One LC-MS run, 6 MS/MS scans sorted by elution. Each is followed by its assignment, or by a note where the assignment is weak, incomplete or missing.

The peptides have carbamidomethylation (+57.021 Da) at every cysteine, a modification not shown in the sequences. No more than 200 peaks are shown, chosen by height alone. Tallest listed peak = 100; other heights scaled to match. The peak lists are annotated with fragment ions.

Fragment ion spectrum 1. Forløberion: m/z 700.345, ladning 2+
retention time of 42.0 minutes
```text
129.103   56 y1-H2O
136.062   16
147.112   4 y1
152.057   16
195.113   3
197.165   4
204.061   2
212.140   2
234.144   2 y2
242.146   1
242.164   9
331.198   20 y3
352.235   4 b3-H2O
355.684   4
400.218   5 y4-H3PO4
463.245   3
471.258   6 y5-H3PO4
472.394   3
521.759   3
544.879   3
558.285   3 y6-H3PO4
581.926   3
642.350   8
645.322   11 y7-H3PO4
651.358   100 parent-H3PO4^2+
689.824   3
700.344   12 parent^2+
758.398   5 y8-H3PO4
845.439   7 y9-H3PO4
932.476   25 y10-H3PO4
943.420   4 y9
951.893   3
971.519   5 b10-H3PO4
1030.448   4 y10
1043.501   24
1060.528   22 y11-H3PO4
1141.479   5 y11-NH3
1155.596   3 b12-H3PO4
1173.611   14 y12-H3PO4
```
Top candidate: KIQSSLSSAS(ph)PSK (98%)
Mods: phosphorylation on S10
Intensity explained: 74%
Residues whose order the peaks leave open: K1-Q3, S5-S10

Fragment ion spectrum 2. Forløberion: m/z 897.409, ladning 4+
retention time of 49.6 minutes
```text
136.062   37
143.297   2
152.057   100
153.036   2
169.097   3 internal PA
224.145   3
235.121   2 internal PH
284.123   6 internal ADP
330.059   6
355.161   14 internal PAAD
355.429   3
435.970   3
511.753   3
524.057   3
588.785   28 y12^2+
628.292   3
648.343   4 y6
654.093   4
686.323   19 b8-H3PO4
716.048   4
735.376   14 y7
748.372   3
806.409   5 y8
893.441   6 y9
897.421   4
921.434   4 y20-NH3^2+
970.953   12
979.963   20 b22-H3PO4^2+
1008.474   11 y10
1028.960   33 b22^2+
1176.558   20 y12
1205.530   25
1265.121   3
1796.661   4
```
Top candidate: RAGSSASS(ph)PPSASSSPHPSAAVPAADPADSASGSSNKR (25%); or RAGSSASSPPSASSS(ph)PHPSAAVPAADPADSASGSSNKR (5%); or RAGSSAS(ph)SPPSASSSPHPSAAVPAADPADSASGSSNKR (5%); or RAGS(ph)SASSPPSASSSPHPSAAVPAADPADSASGSSNKR (5%)
The fragments leave the site open.

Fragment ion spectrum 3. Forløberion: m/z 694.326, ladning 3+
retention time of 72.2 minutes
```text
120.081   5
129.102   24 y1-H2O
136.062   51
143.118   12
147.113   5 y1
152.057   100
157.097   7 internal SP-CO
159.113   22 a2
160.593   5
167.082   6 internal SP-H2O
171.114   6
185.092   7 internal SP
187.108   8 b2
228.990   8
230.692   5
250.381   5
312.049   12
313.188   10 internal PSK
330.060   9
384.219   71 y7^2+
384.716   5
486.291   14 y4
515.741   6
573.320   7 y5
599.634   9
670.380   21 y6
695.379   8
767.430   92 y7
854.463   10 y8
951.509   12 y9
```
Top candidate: VSPSKS(ph)PSLS(ph)PSPPSPLEK (35%); or VSPS(ph)KSPSLS(ph)PSPPSPLEK (10%); or VS(ph)PSKSPSLS(ph)PSPPSPLEK (10%); or VSPSKSPS(ph)LS(ph)PSPPSPLEK (5%)
The fragments leave the site open.

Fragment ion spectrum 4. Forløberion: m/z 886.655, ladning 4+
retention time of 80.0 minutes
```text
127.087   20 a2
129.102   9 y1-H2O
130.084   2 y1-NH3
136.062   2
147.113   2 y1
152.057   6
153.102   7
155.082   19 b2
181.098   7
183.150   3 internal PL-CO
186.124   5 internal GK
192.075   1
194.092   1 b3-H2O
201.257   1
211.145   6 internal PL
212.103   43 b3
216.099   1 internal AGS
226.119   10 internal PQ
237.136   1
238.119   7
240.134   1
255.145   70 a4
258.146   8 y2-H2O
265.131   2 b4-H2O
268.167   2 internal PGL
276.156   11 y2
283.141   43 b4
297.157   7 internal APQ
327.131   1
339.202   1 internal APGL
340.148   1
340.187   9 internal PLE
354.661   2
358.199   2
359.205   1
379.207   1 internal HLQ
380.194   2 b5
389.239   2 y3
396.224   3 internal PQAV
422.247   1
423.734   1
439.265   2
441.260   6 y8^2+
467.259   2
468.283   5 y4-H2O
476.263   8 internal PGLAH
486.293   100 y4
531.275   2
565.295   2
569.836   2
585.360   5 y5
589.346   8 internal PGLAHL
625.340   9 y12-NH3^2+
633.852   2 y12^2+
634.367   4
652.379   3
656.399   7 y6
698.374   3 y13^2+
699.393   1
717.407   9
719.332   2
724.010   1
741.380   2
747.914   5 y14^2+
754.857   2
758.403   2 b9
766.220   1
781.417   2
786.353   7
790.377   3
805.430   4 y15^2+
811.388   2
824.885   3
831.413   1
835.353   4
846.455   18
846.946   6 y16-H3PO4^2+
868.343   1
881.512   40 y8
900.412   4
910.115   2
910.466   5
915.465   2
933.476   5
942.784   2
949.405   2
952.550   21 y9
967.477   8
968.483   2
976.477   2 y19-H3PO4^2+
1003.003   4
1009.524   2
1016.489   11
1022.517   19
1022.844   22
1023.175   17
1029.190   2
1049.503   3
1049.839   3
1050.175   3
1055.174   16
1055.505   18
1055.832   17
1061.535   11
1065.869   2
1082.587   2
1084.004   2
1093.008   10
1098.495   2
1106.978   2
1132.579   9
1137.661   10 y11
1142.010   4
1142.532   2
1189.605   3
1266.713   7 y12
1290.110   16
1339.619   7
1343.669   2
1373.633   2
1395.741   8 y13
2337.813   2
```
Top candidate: GPGAPGLAHLQES(ph)QAGSDT(ph)DVEEGKAPQAVPLEK (45%); or GPGAPGLAHLQESQAGS(ph)DT(ph)DVEEGKAPQAVPLEK (40%); or GPGAPGLAHLQES(ph)QAGS(ph)DTDVEEGKAPQAVPLEK (10%)
The fragments leave the site open.

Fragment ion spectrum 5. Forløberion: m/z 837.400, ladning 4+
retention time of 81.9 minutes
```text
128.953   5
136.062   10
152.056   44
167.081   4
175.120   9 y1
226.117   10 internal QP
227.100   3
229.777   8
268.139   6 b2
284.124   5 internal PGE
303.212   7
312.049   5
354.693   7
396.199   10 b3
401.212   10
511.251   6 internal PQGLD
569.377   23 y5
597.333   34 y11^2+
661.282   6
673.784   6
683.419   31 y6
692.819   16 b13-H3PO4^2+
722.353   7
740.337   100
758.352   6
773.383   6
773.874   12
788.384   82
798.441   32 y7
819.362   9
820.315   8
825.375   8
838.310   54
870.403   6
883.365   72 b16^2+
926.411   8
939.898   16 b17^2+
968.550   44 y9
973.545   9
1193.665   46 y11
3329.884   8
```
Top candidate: (pyro)-QRQPPGTQQSHSS(ph)PGEITSSPQGLDNPALLR (45%); or (pyro)-QRQPPGTQQS(ph)HSSPGEITSSPQGLDNPALLR (15%); or (pyro)-QRQPPGTQQSHS(ph)SPGEITSSPQGLDNPALLR (15%); or (pyro)-QRQPPGT(ph)QQSHSSPGEITSSPQGLDNPALLR (10%)
The fragments leave the site open.

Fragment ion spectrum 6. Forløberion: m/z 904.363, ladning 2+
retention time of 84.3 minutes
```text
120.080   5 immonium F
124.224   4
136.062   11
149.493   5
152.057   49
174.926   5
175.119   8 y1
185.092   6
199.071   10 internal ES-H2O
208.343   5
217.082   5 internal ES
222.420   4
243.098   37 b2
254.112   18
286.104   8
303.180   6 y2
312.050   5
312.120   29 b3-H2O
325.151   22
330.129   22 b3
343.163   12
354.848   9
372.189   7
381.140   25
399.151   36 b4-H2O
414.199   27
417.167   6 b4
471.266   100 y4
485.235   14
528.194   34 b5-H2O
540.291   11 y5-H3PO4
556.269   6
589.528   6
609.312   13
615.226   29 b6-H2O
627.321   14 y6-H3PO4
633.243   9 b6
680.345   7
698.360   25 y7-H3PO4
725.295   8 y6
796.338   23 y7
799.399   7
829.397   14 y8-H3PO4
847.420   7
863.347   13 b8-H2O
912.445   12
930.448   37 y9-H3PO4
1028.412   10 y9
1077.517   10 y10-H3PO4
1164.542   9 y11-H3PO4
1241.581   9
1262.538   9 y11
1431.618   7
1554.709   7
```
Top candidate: (ac)-AESSESFTMASS(ph)PAQR (98%)
Mods: acetylation on the N-terminus and phosphorylation on S12
Intensity explained: 62%
Residues whose order the peaks leave open: A1-E2, T8-M9, S11-S12, P13-A14

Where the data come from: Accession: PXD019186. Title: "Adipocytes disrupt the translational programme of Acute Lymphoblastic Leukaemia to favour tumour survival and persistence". The biological material was derived from Homo sapiens. Experimental condition: strain: Nalm-6; material: leukaemia cells isolated from co-culture; health: acute lymphoblastic leukaemia; medium: RPMI 1640 with 10% FBS; extract: phosphopeptides (TiO2 enrichment). The digest was prepared with trypsin. MS instrument: Q Exactive.